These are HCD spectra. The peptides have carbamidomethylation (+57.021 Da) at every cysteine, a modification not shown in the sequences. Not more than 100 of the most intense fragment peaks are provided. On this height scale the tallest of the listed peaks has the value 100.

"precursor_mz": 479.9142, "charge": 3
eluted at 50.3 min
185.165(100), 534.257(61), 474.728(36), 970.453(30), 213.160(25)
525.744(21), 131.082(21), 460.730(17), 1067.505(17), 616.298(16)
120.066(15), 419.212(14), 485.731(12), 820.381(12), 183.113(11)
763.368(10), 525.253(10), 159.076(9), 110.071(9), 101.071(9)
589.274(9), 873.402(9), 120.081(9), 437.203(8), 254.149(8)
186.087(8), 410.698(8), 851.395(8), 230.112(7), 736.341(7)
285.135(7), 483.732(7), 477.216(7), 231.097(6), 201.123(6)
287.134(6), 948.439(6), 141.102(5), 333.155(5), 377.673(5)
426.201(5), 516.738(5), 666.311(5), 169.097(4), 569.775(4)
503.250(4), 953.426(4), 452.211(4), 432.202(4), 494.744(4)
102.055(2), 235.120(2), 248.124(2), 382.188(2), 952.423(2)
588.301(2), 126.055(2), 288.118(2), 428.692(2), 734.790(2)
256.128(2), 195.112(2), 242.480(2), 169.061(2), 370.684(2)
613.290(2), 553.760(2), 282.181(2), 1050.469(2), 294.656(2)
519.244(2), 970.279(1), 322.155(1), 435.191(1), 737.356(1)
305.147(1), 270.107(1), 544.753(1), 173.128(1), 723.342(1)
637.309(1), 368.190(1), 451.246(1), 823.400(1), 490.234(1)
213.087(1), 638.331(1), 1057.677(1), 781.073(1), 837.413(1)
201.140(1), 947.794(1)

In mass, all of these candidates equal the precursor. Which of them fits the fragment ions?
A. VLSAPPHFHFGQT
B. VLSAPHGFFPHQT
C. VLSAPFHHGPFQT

A.

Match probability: 99%
Assigned peaks:
* 101.071 = immonium Q
* 102.055 = y_1-H2O
* 110.071 = immonium H
* 120.066 = y_1
* 120.081 = immonium F
* 131.082 = internal SA-CO
* 141.102 = internal AP-CO
* 159.076 = internal SA
* 169.097 = internal AP
* 173.128 = internal LS-CO
* 183.113 = internal LS-H2O
* 185.165 = a_2
* 186.087 = internal GQ
* 195.112 = internal PP
* 201.123 = internal LS
* 213.160 = b_2
* 230.112 = y_2-H2O
* 231.097 = y_2-NH3
* 235.120 = internal PH
* 248.124 = y_2
* 256.128 = internal SAP
* 282.181 = b_3-H2O
* 285.135 = internal HF
* 287.134 = y_3-H2O
* 288.118 = y_3-NH3
* 305.147 = y_3
* 333.155 = internal FGQ
* 382.188 = internal PHF
* 428.692 = y_7-NH3^2
* 432.202 = internal FHF
* 435.191 = y_4-NH3
* 437.203 = y_7^2
* 452.211 = y_4
* 477.216 = y_8-NH3^2
* 485.731 = y_8^2
* 519.244 = internal PHFH
* 525.253 = y_9-H2O^2
* 525.744 = y_9-NH3^2
* 534.257 = y_9^2
* 569.775 = y_10^2
* 589.274 = y_5
* 613.290 = y_11^2
* 616.298 = internal PPHFH
* 666.311 = internal PHFHF
* 736.341 = y_6
* 763.368 = internal PPHFHF
* 873.402 = y_7
* 953.426 = y_8-NH3
* 970.453 = y_8
* 1050.469 = y_9-NH3
* 1067.505 = y_9